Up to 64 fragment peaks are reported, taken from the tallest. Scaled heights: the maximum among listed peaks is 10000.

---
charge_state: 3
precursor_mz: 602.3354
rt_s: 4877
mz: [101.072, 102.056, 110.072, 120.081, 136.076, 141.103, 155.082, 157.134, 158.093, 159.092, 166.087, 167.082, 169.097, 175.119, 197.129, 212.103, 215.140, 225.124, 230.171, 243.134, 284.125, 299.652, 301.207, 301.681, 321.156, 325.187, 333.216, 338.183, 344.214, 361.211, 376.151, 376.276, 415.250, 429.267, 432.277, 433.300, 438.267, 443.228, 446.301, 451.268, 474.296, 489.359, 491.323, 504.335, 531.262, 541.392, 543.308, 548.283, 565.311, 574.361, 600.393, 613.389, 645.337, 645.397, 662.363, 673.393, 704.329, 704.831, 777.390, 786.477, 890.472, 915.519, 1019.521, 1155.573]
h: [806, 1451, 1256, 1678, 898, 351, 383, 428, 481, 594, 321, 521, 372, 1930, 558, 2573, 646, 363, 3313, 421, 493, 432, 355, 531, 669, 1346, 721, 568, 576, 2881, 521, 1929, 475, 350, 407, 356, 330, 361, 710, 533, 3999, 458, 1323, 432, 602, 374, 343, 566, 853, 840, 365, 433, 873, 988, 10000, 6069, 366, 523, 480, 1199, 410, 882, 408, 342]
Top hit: [TMT6plex]-MIQALELDPNLYR (99%)
Modifications: a TMT 6/10/11-plex tag on the N-terminus | Molecular formula: C78[13C]4H134N19[15N]O23S | Calculated monoisotopic mass: 1803.9756 Da | Bonds covered: 11 of 12 | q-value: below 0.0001 | Organism: Mus musculus | Precursor neutral mass: 1803.984 Da | Order not fixed by the main ion series: Q3-A4
Peak identities:
101.072  imm(Q)
102.056  imm(E)
136.076  imm(Y)
158.093  y1-NH3
175.119  y1
212.103  internal PN
215.140  internal LE-CO
225.124  internal LE-H2O
230.171  intact tag
243.134  internal LE
321.156  y2-NH3
325.187  internal PNL
333.216  a1
338.183  y2
361.211  b1
446.301  a2
451.268  y3
474.296  b2
548.283  y4-NH3
565.311  y4
574.361  a3
645.337  y5-NH3
645.397  a4
662.363  y5
673.393  b4
777.390  y6
786.477  b5
890.472  y7
915.519  b6
1019.521  y8

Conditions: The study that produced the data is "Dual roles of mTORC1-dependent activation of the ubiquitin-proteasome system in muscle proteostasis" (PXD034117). The specimen is from Mus musculus. Sample conditions: material: skeletal muscle. Digested with trypsin. Spectrometer: Q Exactive HF.